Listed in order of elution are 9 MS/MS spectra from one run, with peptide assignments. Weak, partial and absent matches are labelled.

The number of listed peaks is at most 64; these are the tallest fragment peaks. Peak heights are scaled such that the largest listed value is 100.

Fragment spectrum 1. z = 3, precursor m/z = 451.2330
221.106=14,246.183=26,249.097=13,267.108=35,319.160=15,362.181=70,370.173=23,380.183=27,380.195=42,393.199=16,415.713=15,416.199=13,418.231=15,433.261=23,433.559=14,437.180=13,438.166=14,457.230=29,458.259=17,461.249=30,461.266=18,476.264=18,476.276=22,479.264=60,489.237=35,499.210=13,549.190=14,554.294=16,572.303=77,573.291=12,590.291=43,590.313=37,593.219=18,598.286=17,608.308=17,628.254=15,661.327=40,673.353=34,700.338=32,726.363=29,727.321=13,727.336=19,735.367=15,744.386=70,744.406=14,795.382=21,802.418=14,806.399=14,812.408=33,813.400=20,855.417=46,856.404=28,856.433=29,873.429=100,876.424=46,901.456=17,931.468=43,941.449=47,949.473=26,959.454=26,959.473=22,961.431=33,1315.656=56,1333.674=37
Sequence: EHLVEAT[-18.0106]NTEVK
Confidence: moderate
Also possible: EHLVEATNT[-18.0106]EVK - very weak
Matched peaks (first sequence): y2+ (246.183) | b2-H2O+ (249.097) | b2+ (267.108) | b3-H2O+ (362.181) | int AT[-18.0106]NT (370.173) | b3+ (380.195) | y4-H2O+ (458.259) | b4-H2O+ (461.249) | y4+ (476.276) | b4+ (479.264) | b9++ (489.237) | y5-H2O+ (572.303) | y5-NH3+ (573.291) | b5-H2O+ (590.291) | y5+ (590.313) | b5+ (608.308) | b6-H2O+ (661.327) | y6+ (673.353) | y7+ (744.386) | y8-H2O+ (855.417) | y8-NH3+ (856.404) | y8+ (873.429) | b8+ (876.424) | b9-H2O+ (959.454)

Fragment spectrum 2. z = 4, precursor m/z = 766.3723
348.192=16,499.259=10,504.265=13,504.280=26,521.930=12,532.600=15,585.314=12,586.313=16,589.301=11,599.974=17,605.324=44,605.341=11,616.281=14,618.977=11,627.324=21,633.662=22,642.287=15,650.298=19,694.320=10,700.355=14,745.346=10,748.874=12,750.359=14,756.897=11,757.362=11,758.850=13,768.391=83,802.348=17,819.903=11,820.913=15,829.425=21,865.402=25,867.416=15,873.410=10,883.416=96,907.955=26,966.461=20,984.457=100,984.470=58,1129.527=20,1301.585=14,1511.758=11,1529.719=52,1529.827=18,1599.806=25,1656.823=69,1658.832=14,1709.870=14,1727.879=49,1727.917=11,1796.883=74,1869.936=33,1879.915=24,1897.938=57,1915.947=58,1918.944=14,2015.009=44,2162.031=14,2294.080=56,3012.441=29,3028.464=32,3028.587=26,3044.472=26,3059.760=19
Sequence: VTVKPN[+0.9840]GKPVM[+15.9949]ENTSGASTYTDYTGVNSK
Confidence: moderate
Also possible: VTVKPNGKPVM[+15.9949]EN[+0.9840]TSGASTYTDYTGVNSK - very weak
Matched peaks (first sequence): y3+ (348.192) | y5+ (504.280) | y6+ (605.324) | y11-NH3++ (616.281) | b14++ (756.897) | y7+ (768.391) | b16-H2O++ (819.903) | y8-H2O+ (865.402) | y8+ (883.416) | b18++ (907.955) | y9-H2O+ (966.461) | y9+ (984.457) | y10-H2O+ (1129.527) | b15+ (1599.806) | b16+ (1656.823) | b17-H2O+ (1709.870) | b17+ (1727.879) | b18-H2O+ (1796.883) | b19-H2O+ (1897.938) | b19+ (1915.947) | b20-CH4SO+ (2015.009) | b21-H2O+ (2162.031)

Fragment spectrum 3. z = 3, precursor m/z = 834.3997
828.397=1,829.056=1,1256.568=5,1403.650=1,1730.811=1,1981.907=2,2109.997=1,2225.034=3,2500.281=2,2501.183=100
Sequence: YIDKSYIQSFPNQ[+0.9840]GHTMNASAK
Confidence: very weak
Also possible: YIDKSYIQSFPN[+0.9840]QGHTMNASAK - very weak; YIDKSYIQSFPNQGHTMN[+0.9840]ASAK - very weak
Matched peaks (first sequence): parent-H2O+++ (828.397) | y12+ (1256.568) | y13+ (1403.650) | y18+ (1981.907) | y19+ (2109.997) | y20+ (2225.034) | parent+ (2501.183)

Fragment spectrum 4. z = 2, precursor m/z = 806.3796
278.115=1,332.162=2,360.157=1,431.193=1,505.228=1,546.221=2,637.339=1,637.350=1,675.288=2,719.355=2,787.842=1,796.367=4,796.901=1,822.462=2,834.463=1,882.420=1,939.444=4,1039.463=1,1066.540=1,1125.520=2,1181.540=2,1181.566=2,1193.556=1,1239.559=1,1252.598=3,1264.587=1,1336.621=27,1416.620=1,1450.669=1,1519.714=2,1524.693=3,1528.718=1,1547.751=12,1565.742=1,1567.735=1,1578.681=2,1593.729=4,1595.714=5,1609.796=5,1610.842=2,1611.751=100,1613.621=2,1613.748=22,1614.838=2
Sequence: [+27.9949]-MSLADDEGKYWLR
Confidence: very weak
Also possible: MS[+27.9949]LADDEGKYWLR - very weak
Matched peaks (first sequence): a3+ (332.162) | b3+ (360.157) | b4+ (431.193) | b5+ (546.221) | y4+ (637.350) | y6+ (822.462) | y8+ (1066.540) | y9+ (1181.566) | y10+ (1252.598) | parent+ (1611.751)

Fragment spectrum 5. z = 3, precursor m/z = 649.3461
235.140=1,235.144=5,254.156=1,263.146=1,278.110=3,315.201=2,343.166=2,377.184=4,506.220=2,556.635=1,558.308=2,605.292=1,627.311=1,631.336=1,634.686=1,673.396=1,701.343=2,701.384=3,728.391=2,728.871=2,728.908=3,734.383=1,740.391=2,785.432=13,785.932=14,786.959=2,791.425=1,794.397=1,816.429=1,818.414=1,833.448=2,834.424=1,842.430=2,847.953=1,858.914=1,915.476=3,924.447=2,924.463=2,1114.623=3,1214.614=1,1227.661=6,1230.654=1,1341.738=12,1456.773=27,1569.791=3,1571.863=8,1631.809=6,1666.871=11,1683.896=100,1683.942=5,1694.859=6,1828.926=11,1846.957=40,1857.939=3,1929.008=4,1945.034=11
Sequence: VYNLDINGLKN[+0.9840]ALSN[+0.9840]APK
Confidence: weak
Also possible: VYNLDIN[+0.9840]GLKNALSN[+0.9840]APK - very weak
Matched peaks (first sequence): a2+ (235.144) | y3+ (315.201) | b3+ (377.184) | b5+ (605.292) | b6-NH3+ (701.343) | y7+ (701.384) | y14++ (728.871) | y15++ (785.432) | y15++ M+1 (785.932) | b15++ (816.429) | y16-H2O++ (833.448) | y17-NH3++ (915.476) | y11+ (1114.623) | b11-H2O+ (1227.661) | y13+ (1341.738) | y14+ (1456.773) | b15+ (1631.809) | y16-NH3+ (1666.871) | y16+ (1683.896) | y17-H2O+ (1828.926) | y17+ (1846.957)

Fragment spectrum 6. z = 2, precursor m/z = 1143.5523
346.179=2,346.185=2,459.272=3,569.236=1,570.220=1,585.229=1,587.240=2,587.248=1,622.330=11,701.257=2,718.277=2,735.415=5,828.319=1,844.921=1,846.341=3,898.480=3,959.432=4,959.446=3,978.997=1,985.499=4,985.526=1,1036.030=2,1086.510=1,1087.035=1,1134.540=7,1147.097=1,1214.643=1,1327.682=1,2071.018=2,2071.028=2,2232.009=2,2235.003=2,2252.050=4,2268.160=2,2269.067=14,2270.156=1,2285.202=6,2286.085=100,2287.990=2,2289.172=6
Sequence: NTN[+0.9840]GQAMQIDNLSYIYLGNR
Confidence: moderate
Also possible: NTNGQ[+0.9840]AMQIDNLSYIYLGNR - very weak
Matched peaks (first sequence): y3+ (346.185) | y4+ (459.272) | b6-H2O+ (569.236) | b6-NH3+ (570.220) | b6+ (587.240) | y5+ (622.330) | b7-NH3+ (701.257) | b7+ (718.277) | y6+ (735.415) | b8-H2O+ (828.319) | b8+ (846.341) | y7+ (898.480) | b9+ (959.432) | y8+ (985.499) | y19++ (1086.510) | parent-H2O++ (1134.540) | y11+ (1327.682) | y18+ (2071.018) | parent+ (2286.085)

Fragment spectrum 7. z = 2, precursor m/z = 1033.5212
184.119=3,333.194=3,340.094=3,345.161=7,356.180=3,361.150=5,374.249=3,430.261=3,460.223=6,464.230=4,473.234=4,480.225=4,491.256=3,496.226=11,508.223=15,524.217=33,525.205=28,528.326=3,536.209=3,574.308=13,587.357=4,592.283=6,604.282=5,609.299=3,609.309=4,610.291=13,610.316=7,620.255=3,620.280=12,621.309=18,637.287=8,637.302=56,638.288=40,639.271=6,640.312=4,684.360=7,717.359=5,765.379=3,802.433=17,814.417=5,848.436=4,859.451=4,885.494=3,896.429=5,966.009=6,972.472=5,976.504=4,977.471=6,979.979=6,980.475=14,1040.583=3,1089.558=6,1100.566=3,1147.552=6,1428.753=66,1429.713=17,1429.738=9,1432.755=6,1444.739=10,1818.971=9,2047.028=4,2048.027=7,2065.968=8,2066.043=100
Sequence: M[+15.9949]VN[+0.9840]YIPIEGMVSQNVLNK
Confidence: weak
Also possible: none found
Matched peaks: y3+ (374.249) | int VN[+0.9840]YI (491.256) | b4+ (525.205) | y5+ (587.357) | a5+ (610.291) | b5-H2O+ (620.280) | b5+ (638.288) | y7+ (802.433) | b7+ (848.436) | b8+ (977.471) | y10+ (1089.558) | y13+ (1428.753) | parent+ (2066.043)

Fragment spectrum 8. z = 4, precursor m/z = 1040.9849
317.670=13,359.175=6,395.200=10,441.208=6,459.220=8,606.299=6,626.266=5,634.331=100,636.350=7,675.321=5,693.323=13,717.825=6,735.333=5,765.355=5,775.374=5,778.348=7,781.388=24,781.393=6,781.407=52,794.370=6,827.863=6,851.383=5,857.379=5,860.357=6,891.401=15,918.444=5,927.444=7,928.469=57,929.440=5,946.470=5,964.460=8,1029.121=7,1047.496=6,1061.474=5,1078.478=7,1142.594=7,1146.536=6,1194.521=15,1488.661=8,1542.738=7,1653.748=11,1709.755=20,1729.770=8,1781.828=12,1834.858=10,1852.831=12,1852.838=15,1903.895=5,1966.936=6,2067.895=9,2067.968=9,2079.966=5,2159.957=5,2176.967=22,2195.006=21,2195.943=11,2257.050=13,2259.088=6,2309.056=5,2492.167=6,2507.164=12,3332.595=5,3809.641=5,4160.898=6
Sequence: SNVGTFSTGLDDPTNFGAALQYTC[+57.0215]TNN[+0.9840]GNTLFFPAAGYR
Confidence: weak
Also possible: SNVGTFSTGLDDPTNFGAALQYTC[+57.0215]TNNGNTLFFPAAGYR with an M+1 precursor - very weak; SNVGTFSTGLDDPTNFGAALQYTC[+57.0215]TN[+0.9840]NGNTLFFPAAGYR - very weak; SNVGTFSTGLDDPTNFGAALQYTC[+57.0215]TNNGN[+0.9840]TLFFPAAGYR - very weak
Matched peaks (first sequence): y6++ (317.670) | y3+ (395.200) | b5-H2O+ (441.208) | b5+ (459.220) | b6+ (606.299) | y6+ (634.331) | b7-H2O+ (675.321) | b7+ (693.323) | y7+ (781.393) | b8+ (794.370) | b9+ (851.383) | y8+ (928.469) | b10-H2O+ (946.470) | b10+ (964.460) | b11-H2O+ (1061.474) | y10+ (1142.594) | y20-NH3++ (1146.536) | b12+ (1194.521) | b15-H2O+ (1488.661) | y14+ (1542.738) | b16+ (1653.748) | b18+ (1781.828) | b19-H2O+ (1834.858) | b19+ (1852.838) | y18+ (2067.895) | y19+ (2195.943) | b22+ (2257.050) | y20+ (2309.056) | parent+ (4160.898)

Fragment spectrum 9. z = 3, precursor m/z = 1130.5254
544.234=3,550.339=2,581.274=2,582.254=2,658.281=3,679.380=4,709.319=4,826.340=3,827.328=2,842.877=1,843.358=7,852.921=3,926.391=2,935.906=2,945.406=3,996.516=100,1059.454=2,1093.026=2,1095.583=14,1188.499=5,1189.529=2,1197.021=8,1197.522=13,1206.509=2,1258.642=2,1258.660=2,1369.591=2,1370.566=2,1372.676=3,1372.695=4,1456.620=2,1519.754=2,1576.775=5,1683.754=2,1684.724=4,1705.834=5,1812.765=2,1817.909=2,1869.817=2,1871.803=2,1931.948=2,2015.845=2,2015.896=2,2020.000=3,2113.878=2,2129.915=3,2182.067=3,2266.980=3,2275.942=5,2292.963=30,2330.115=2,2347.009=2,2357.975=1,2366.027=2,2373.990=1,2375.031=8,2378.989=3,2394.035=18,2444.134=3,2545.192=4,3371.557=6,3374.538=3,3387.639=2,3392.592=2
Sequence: ETQNANWTNFYSN[+0.9840]IQGFNYVPGYEYVLR with an M+1 precursor
Confidence: strong
Also possible: none found
Modified residues: deamidation on N13
Matched peaks: b5+ (544.234) | y4+ (550.339) | b6+ (658.281) | y5+ (679.380) | int PGYEYV (709.319) | b7-H2O+ (826.340) | b7-NH3+ (827.328) | y14++ (852.921) | b8+ (945.406) | y8+ (996.516) | b9+ (1059.454) | y9+ (1095.583) | b10-H2O+ (1188.499) | b10+ (1206.509) | y10+ (1258.642) | b11+ (1369.591) | y11+ (1372.695) | b12+ (1456.620) | y12+ (1519.754) | y13+ (1576.775) | b14+ (1684.724) | b15+ (1812.765) | y15+ (1817.909) | b16+ (1869.817) | y17+ (2020.000) | b18-NH3+ (2113.878) | b19-H2O+ (2275.942) | y19+ (2330.115) | b20-H2O+ (2375.031) | y20+ (2444.134) | y21+ (2545.192)

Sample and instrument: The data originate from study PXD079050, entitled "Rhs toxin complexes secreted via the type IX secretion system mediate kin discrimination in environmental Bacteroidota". The sample under study is from Chryseobacterium nematophagum. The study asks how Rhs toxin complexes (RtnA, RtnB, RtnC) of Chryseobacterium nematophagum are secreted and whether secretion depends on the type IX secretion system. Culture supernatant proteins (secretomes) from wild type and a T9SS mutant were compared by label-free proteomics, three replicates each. The digesting enzyme was trypsin. The spectra were recorded on timsTOF HT.